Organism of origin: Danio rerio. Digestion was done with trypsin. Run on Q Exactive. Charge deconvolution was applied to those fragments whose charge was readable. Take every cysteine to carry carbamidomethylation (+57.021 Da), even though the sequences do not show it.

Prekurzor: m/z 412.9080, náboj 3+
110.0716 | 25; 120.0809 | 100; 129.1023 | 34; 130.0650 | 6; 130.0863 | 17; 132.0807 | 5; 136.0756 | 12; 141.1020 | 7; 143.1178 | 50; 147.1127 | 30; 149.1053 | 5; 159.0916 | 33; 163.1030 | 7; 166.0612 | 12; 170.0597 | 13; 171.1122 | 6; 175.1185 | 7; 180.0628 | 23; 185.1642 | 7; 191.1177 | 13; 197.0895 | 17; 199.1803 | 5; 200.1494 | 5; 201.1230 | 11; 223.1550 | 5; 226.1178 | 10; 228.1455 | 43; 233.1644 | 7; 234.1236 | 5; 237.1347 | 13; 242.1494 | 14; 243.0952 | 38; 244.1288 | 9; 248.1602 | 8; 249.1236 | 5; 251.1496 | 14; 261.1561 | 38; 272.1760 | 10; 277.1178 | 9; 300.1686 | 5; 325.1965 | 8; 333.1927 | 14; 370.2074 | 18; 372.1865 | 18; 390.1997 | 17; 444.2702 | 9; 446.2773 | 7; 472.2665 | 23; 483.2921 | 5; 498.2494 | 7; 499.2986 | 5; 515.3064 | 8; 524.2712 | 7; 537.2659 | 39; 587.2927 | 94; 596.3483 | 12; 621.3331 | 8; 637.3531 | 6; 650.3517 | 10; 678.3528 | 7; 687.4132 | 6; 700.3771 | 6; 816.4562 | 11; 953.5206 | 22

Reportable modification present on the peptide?
No, none.

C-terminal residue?
The residue is lysine (K).

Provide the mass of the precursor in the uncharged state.
1235.702 Da, obtained as 3 × (m/z − 1.00728).

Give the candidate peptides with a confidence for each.
GLIHEGALLWK - confident, 99%

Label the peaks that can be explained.
- 110.0716: imm H
- 129.1023: y1-H2O
- 130.0863: y1-NH3
- 143.1178: a2
- 147.1127: y1
- 159.0916: imm W
- 171.1122: b2
- 242.1494: internal-GAL
- 333.1927: y2
- 446.2773: y3
- 678.3528: b7
- 687.4132: y6
- 816.4562: y7
- 953.5206: y8

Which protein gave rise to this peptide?
Rho guanine nucleotide exchange factor 2 isoform X1 (arhgef2b, A0A8M9PUS2), residues 480 to 490.

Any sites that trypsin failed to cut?
Zero.

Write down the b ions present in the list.
b2 and b7.

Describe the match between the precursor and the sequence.
With a calculated m/z of 412.9082, the error comes to -0.4 ppm.